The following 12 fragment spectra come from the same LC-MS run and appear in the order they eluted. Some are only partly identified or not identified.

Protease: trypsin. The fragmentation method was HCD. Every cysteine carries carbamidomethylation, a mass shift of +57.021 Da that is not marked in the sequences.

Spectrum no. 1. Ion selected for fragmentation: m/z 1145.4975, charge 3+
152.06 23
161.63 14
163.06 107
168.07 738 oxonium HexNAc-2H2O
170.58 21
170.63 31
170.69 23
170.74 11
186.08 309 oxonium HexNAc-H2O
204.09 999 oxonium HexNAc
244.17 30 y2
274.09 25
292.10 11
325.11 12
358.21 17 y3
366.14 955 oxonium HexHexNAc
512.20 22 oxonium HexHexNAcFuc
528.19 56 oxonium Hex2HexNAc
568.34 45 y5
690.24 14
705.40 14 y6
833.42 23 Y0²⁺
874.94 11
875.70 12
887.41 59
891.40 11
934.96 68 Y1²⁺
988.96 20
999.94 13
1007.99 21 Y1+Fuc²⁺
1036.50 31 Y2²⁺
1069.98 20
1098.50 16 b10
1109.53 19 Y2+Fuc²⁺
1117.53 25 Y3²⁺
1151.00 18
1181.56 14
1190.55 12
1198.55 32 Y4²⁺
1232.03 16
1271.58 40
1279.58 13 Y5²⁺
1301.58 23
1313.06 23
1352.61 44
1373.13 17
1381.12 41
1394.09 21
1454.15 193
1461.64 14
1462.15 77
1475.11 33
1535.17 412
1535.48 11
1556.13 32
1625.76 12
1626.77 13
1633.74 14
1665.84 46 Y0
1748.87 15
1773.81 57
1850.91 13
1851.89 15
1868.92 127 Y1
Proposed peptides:
1. VTGLNCTTNHPINPK carrying about 1769 Da of N-glycan of unsettled composition, probability 0.90

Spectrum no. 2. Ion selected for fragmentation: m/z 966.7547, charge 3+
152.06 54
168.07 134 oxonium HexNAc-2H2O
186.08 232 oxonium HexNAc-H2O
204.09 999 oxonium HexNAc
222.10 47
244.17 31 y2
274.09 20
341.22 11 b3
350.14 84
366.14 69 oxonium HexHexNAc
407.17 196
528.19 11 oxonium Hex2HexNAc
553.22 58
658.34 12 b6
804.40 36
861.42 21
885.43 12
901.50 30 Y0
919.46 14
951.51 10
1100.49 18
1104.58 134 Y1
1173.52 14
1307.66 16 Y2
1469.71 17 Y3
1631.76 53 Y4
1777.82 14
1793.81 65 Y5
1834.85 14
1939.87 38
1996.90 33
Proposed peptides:
1. LNLTTDPK, glycosylated (about 1997 Da of glycan, composition uncertain), probability 0.90

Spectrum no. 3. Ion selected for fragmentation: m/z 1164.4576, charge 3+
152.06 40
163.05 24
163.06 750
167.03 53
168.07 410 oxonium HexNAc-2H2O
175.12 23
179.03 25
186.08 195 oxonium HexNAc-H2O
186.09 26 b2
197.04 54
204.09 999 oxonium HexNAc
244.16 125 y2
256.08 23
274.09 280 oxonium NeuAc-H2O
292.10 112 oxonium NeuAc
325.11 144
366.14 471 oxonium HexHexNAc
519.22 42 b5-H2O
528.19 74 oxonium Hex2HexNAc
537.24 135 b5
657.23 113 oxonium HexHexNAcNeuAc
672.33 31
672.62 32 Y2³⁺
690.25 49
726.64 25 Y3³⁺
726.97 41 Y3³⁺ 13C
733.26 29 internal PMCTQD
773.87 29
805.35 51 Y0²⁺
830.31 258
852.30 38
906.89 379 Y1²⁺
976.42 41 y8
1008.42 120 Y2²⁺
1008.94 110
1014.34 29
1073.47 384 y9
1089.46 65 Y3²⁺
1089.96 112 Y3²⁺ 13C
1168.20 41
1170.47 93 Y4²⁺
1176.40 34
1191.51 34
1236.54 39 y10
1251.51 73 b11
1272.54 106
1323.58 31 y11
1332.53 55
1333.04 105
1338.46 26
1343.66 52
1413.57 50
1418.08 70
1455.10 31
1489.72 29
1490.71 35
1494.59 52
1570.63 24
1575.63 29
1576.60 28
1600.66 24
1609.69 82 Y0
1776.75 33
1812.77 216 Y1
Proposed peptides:
1. NATSYPPMCTQDPK carrying about 1882 Da of N-glycan of unsettled composition, probability 0.90

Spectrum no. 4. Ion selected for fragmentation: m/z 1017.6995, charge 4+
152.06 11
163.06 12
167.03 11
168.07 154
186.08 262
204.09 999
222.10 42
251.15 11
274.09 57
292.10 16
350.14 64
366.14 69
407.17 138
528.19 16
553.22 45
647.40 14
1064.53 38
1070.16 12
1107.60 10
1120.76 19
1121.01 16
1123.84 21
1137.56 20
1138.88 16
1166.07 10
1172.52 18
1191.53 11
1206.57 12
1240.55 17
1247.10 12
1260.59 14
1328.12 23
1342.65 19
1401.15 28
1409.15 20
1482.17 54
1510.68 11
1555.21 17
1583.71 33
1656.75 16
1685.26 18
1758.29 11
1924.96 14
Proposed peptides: no peptide assigned

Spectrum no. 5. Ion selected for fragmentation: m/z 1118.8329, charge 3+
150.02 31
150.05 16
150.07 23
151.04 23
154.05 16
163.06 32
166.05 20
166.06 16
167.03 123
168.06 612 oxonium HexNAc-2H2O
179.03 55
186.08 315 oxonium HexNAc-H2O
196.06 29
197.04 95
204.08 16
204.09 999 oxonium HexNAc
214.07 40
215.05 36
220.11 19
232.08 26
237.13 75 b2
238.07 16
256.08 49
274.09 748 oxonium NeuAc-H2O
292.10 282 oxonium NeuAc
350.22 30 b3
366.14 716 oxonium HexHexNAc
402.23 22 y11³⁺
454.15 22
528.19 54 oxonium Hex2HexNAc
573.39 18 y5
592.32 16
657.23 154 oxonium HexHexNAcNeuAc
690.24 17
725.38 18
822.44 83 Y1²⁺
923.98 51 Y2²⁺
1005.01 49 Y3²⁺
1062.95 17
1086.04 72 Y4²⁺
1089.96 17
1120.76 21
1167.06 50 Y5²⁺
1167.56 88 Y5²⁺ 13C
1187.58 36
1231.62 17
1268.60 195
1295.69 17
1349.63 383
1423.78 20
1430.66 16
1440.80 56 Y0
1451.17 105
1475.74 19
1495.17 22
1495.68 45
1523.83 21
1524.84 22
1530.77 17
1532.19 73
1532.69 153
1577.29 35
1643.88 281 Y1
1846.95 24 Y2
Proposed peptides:
1. VHIN[+1913.6770]TTSDSILLK, probability 0.90
PTMs: an N-glycan of composition HexNAc4Hex5NeuAc1 on N4
Calculated mass: 3353.4754 Da
Bonds covered: 3 of 12

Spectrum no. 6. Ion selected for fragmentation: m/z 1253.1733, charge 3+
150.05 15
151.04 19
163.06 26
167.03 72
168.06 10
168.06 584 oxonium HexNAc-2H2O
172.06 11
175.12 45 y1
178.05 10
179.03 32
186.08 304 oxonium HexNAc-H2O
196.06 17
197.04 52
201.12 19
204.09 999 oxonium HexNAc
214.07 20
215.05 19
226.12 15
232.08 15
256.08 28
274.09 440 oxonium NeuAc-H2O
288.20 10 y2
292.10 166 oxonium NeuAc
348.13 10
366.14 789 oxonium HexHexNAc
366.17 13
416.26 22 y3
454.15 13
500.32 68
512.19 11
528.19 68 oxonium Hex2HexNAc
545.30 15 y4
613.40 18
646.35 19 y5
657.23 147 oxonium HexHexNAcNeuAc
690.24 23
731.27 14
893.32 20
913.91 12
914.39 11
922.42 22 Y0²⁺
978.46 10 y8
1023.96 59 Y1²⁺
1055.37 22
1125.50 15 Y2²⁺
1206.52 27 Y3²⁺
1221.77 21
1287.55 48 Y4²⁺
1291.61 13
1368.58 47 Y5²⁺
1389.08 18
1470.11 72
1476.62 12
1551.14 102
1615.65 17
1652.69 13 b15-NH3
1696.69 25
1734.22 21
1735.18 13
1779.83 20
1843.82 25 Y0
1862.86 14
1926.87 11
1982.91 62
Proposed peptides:
1. GTFTDCALANM[+15.9949]TEQIR with an N-glycan of about 1914 Da, composition not settled, probability 0.90

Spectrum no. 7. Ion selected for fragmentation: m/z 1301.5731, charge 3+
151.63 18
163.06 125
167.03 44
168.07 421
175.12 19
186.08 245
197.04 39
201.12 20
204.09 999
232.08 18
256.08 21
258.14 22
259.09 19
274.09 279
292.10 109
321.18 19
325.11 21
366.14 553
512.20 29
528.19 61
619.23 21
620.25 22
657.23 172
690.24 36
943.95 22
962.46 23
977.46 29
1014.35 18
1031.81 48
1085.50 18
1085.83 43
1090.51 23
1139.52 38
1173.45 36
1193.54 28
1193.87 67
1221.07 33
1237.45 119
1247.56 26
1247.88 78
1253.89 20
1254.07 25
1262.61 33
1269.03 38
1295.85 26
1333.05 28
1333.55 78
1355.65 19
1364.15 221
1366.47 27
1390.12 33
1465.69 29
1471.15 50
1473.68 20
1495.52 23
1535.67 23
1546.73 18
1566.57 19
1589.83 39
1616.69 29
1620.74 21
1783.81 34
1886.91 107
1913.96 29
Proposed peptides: no peptide assigned

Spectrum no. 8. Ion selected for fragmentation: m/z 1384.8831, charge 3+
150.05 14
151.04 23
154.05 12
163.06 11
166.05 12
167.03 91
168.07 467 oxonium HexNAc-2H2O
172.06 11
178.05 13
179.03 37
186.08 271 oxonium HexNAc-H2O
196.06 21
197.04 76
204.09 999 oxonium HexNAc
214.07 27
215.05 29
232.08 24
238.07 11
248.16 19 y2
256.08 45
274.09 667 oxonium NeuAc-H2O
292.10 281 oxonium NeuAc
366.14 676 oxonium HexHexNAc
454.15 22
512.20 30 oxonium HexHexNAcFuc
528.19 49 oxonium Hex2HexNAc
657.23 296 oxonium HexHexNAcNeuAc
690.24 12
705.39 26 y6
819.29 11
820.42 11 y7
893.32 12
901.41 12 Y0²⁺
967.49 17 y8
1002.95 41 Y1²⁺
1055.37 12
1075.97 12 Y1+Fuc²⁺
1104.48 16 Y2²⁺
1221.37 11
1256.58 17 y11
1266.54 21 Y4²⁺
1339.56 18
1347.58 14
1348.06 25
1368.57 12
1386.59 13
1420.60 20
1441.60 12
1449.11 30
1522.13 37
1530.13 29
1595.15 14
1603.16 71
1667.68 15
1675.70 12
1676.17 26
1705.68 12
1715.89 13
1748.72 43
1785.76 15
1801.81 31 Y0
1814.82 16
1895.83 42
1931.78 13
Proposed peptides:
1. TAVN[+2350.8304]CSSDFDACLITK, probability 0.90
PTMs: an N-glycan of composition HexNAc4Hex5Fuc1NeuAc2 on N4
Calculated mass: 4151.6326 Da
Bonds covered: 5 of 15

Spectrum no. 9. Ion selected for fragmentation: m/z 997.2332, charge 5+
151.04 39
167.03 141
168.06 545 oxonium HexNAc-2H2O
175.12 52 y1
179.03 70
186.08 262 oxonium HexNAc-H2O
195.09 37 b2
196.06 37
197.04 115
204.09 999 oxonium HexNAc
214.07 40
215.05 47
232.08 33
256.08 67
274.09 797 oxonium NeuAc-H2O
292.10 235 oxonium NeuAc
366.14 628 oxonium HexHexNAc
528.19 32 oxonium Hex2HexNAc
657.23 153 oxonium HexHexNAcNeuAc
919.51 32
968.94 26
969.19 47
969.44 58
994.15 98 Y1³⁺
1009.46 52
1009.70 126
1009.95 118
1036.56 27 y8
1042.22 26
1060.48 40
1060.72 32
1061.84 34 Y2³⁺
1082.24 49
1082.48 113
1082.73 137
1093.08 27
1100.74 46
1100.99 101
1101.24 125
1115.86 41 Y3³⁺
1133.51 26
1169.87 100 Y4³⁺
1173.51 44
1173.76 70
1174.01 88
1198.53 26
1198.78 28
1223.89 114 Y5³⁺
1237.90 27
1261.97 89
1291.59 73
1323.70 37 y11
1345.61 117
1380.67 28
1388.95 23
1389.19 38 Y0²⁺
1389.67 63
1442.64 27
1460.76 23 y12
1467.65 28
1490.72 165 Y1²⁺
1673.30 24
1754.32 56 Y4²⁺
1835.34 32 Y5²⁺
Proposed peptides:
1. HGIQYFNN[+2204.7724]NTQHSSLFMLNEVKR, probability 0.90
PTMs: an N-glycan of composition HexNAc4Hex5NeuAc2 on N8
Calculated mass: 4981.1228 Da
Bonds covered: 5 of 22

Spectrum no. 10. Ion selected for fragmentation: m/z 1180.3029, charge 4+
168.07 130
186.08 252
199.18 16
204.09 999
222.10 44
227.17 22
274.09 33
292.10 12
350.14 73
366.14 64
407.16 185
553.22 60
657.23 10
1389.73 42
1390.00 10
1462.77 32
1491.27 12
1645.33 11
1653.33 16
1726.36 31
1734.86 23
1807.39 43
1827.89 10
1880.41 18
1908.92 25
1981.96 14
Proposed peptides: not identified

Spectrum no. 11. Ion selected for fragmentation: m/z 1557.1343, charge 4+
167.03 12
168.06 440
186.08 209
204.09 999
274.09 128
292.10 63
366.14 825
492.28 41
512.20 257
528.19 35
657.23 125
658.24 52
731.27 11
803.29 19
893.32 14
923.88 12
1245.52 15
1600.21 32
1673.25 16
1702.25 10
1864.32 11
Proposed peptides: unknown

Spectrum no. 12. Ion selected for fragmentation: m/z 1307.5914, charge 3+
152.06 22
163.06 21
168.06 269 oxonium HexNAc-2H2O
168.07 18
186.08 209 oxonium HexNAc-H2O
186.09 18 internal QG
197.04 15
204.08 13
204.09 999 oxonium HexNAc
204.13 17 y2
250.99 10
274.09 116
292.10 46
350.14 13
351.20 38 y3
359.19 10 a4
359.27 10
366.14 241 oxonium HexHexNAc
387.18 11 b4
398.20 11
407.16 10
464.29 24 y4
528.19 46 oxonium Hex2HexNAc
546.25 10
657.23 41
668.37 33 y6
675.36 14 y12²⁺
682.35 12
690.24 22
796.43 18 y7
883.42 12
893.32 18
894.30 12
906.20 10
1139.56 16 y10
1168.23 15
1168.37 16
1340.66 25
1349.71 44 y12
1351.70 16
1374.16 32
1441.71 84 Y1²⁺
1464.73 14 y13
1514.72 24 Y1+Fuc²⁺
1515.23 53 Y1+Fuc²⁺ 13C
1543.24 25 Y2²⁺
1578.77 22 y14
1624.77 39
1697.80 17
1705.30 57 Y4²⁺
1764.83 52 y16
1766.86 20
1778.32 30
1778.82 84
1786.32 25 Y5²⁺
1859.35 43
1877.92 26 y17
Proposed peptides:
1. GTEVNTTVIGENDPIDEVQGFLFGK carrying about 1241 Da of N-glycan of unsettled composition, probability 0.90